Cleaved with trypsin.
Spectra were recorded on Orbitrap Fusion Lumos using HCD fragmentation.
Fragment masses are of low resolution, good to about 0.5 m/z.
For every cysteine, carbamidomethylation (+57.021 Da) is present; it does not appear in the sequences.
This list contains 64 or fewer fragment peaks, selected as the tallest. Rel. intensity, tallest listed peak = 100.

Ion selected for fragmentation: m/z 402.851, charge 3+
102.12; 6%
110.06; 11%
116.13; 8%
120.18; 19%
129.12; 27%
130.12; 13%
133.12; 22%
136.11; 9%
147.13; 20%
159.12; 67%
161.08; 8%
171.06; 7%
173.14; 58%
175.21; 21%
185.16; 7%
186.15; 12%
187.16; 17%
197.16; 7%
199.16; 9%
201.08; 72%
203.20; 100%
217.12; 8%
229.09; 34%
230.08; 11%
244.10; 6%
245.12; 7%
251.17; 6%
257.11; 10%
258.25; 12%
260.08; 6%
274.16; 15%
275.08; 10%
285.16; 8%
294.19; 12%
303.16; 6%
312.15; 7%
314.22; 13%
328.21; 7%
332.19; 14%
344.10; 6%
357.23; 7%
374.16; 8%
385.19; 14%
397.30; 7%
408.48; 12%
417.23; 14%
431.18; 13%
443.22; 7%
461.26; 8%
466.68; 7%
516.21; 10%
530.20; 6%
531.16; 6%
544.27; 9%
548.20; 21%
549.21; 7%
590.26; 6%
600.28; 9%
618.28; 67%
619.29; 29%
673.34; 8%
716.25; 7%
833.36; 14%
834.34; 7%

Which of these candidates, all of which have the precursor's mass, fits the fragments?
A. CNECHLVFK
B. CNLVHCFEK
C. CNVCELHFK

Candidate C: CNVCELHFK.

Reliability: almost certain
What each peak is: 129.12 [y1-H2O] | 133.12 [a1] | 147.13 [y1] | 120.18 [immonium F] | 833.36 [y6] | 417.23 [y6++] | 332.19 [b5++] | 431.18 [y3] | 294.19 [y2] | 110.06 [immonium H] | 257.11 [b2-H2O] | 544.27 [y4] | 374.16 [b3] | 673.34 [y5] | 834.34 [y6 13C] | 466.68 [y7++]